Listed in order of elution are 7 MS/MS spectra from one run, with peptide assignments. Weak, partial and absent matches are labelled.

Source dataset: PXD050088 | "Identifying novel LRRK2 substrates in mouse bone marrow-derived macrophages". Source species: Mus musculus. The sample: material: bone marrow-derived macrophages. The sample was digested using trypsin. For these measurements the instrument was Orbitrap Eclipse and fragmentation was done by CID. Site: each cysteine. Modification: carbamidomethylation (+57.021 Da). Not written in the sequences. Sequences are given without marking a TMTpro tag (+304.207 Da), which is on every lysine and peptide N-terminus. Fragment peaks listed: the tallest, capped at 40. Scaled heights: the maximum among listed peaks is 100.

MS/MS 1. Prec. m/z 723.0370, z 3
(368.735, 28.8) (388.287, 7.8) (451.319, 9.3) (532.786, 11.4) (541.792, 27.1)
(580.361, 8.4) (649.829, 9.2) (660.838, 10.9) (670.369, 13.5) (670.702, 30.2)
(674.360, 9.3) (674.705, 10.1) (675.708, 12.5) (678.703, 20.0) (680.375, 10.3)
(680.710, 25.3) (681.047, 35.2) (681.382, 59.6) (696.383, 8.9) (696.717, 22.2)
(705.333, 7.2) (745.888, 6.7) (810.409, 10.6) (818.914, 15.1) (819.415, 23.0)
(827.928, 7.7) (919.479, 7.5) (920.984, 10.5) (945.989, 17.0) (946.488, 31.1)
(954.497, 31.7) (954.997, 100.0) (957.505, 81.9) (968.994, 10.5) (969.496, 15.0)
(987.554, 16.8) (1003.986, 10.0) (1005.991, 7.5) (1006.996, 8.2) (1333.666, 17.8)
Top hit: VRAAS[Phospho]SESSGDREK
Match probability: 75%
Not ruled out: VRAASSESS[Phospho]GDREK (5%)
Annotation (first sequence): y3++ 368.735, y1 451.319, y7-H2O++ 532.786, y7++ 541.792, y2 580.361, y9++ 649.829, b7-H3PO4 987.554, b11-H3PO4 1333.666

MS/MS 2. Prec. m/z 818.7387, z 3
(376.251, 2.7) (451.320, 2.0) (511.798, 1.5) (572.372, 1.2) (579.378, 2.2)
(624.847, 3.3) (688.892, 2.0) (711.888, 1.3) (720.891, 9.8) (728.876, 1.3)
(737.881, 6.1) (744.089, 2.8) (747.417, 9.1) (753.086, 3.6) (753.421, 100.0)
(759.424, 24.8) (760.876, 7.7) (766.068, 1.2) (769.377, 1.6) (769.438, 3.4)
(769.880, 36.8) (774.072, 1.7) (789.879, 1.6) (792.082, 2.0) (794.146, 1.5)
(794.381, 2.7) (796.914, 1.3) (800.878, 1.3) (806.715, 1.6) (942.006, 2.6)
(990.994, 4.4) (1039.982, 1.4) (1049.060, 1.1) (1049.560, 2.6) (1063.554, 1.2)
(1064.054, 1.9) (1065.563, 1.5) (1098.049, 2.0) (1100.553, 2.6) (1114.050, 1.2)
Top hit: APVS[Phospho]GSRS[Phospho]PEREASGAK
Match probability: 45%
Not ruled out: APVSGS[Phospho]RS[Phospho]PEREASGAK (30%); APVS[Phospho]GS[Phospho]RSPEREASGAK (10%)
Annotation (first sequence): b1 376.251, y1 451.320, y7++ 511.798, b3 572.372, y3 579.378, y9++ 624.847, y16-H3PO4++ 990.994, y16++ 1039.982

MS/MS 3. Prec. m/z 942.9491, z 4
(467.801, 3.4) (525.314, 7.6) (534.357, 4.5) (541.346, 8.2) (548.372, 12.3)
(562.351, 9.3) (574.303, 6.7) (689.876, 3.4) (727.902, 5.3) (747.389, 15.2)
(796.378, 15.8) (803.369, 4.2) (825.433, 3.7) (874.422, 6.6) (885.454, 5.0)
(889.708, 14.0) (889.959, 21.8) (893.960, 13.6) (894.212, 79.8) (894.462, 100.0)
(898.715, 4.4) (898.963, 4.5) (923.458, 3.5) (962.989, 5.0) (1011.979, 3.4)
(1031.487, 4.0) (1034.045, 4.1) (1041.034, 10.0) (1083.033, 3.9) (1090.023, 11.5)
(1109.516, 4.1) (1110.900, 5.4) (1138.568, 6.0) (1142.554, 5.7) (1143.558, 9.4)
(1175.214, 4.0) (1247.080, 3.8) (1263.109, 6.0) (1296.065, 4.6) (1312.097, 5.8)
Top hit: none found

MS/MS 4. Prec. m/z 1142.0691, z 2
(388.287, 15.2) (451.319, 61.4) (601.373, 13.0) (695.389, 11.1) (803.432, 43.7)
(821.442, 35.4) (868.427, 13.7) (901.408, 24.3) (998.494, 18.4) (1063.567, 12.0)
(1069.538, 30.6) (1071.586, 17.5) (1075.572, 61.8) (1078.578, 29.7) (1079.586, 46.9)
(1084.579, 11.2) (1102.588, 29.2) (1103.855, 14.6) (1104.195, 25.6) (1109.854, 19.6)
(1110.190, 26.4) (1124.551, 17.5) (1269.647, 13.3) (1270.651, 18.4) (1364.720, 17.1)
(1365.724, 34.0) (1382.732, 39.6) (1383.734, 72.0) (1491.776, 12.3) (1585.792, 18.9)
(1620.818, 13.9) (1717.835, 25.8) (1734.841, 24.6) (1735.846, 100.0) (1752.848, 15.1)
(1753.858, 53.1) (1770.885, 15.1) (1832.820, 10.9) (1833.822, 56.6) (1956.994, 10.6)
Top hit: RAS[Phospho]SDLSIASSEEDK
Match probability: 75%
Not ruled out: RASS[Phospho]DLSIASSEEDK (25%)
Annotation (first sequence): y1 451.319, b3-H3PO4 601.373, y3 695.389, b5-H3PO4 803.432, b5 901.408, y6 998.494, y7 1069.538, y9 1269.647, y9 isotope 1270.651, y10-H2O 1364.720, y10 1382.732, b14-H3PO4 1734.841, b14 1832.820

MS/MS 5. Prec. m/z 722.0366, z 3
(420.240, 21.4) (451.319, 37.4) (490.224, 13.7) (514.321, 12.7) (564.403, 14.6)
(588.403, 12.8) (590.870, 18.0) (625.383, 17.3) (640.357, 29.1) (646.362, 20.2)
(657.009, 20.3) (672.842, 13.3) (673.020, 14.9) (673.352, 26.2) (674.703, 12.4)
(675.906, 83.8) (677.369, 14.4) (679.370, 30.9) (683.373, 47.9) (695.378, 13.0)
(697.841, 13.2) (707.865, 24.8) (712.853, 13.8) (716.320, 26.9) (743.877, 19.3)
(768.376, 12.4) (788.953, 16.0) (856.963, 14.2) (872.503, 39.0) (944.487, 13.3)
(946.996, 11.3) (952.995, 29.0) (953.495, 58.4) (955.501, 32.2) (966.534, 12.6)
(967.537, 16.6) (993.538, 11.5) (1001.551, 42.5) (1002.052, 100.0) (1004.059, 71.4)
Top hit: LLGPPRELS[Phospho]TPERGEE
Match probability: 55%
Not ruled out: LLGPPRELST[Phospho]PERGEE (35%)
Annotation (first sequence): y4 490.224, b3 588.403, b8++ 590.870, b9-H3PO4++ 625.383, b10-H3PO4++ 675.906, y6 716.320, y14-H3PO4++ 768.376, b12-H3PO4++ 788.953

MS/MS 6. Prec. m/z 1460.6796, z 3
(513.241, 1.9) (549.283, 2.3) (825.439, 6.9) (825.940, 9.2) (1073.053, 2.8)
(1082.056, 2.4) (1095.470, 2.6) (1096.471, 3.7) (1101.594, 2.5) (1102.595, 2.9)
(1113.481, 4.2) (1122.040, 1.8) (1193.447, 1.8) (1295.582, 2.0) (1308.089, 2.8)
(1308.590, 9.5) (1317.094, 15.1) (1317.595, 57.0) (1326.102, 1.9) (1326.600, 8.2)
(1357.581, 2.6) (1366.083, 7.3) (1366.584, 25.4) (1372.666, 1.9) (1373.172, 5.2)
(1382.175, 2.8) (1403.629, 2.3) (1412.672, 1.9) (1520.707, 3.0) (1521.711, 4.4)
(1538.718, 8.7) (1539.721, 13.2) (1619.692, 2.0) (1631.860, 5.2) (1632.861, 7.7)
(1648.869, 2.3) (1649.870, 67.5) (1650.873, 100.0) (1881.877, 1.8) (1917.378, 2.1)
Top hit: EDITYRLPELDPRGS[Phospho]DEENLDSETSASTESLLEER
Match probability: 55%
Annotation: b2 549.283, b11++ 825.439, b11++ isotope 825.940, y24-H3PO4++ 1317.094, y24-NH3++ 1357.581, y24++ 1366.083, b21-H3PO4++ 1372.666, b21-H3PO4++ isotope 1373.172, y14-H2O 1520.707, y14-H2O isotope 1521.711, y14 1538.718, y14 isotope 1539.721, b11-H2O 1631.860, b11-H2O isotope 1632.861, b11 1649.870, b11 isotope 1650.873

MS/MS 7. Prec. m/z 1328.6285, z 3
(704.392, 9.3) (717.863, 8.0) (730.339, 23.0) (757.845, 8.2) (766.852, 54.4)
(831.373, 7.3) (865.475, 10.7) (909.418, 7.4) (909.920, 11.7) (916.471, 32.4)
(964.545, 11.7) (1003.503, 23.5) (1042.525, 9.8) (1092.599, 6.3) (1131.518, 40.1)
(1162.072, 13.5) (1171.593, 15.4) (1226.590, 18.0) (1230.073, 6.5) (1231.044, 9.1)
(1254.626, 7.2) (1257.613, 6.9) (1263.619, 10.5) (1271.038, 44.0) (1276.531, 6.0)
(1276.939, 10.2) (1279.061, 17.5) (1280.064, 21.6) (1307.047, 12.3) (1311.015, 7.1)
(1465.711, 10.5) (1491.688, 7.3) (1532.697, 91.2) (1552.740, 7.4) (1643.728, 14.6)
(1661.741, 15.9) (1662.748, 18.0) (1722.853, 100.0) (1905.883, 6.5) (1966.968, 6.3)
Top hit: QVM[Oxidation]SVVQDEESGLPFEAGVEPPS[Phospho]PASPDSVTELR
Match probability: 90%
Annotation: y6 704.392, y14-H3PO4++ 717.863, y14-H2O++ 757.845, y14++ 766.852, y15++ 831.373, b5 865.475, y17++ 909.418, y17++ isotope 909.920, y8 916.471, b6 964.545, y9 1003.503, b7 1092.599, y21++ 1131.518, y11 1171.593, b10 1465.711, y14 1532.697, b11 1552.740, y15-H2O 1643.728, y15 1661.741, y15 isotope 1662.748, b13 1722.853, b15 1966.968